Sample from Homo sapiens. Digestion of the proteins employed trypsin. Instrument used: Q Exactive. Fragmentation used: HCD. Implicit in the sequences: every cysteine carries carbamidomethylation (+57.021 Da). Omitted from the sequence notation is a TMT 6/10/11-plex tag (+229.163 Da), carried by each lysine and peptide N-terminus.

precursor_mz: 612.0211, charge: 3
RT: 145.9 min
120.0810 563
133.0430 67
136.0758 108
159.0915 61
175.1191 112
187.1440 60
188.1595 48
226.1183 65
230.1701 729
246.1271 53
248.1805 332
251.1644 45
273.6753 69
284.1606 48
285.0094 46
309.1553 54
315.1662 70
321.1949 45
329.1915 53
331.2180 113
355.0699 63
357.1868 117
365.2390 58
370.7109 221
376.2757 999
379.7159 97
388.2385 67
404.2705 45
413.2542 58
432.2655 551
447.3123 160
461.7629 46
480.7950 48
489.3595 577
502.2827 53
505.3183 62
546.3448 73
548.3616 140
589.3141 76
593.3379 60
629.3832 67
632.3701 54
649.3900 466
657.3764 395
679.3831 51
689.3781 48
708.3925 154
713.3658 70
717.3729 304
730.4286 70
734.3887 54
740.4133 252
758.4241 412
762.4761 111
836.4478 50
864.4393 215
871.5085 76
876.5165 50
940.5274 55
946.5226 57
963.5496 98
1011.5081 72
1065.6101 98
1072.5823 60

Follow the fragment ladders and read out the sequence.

Converting the precursor at m/z 612.0211 (3+) to neutral mass gives 1833.041 Da.

y series (read from the C-terminus; start 19.018, water plus a proton):
y1 376.2757: +357.2579 = K(+229.16)
y2 489.3595: +113.0838 = L/I
y3 649.3900: +160.0305 = C(+57.02)
y4 762.4761: +113.0861 = L/I
y5 876.5165: +114.0404 = N
y6 963.5496: +87.0331 = S
From the end of the y ladder to the whole peptide (MH+): 870.50 = a gap, not read here

Start at 1.007 (a proton) and follow the b series from the N-terminus:
b1 331.2180: +330.2107 = T with the terminal +229.16
b2 432.2655: +101.0475 = T
b4 657.3764: +225.1109 = possibly P + Q
b5 758.4241: +101.0477 = T
b6 871.5085: +113.0844 = L/I
b8 1072.5823: +201.0738 = possibly N + S

What the steps support is TT[225.1109 Da]TLSNLCLK; they leave the rest open. L stands for leucine or isoleucine, which have the same mass.

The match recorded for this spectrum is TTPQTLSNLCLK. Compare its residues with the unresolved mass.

PQ accounts for the 225.1109 gap (calc. 225.111).
Calculated mass 1833.044 Da; observed 1833.041 Da.

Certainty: very strong
Peaks accounted for: 133.0430 [imm. C(cam)]; 226.1183 [internal PQ]; 230.1701 [intact tag]; 315.1662 [internal LSN]; 331.2180 [b1]; 376.2757 [y1]; 404.2705 [a2]; 432.2655 [b2]; 489.3595 [y2]; 629.3832 [a4]; 632.3701 [y3-NH3]; 649.3900 [y3]; 657.3764 [b4]; 730.4286 [a5]; 740.4133 [b5-H2O]; 758.4241 [b5]; 762.4761 [y4]; 871.5085 [b6]; 876.5165 [y5]; 940.5274 [b7-H2O]; 946.5226 [y6-NH3]; 963.5496 [y6]; 1072.5823 [b8]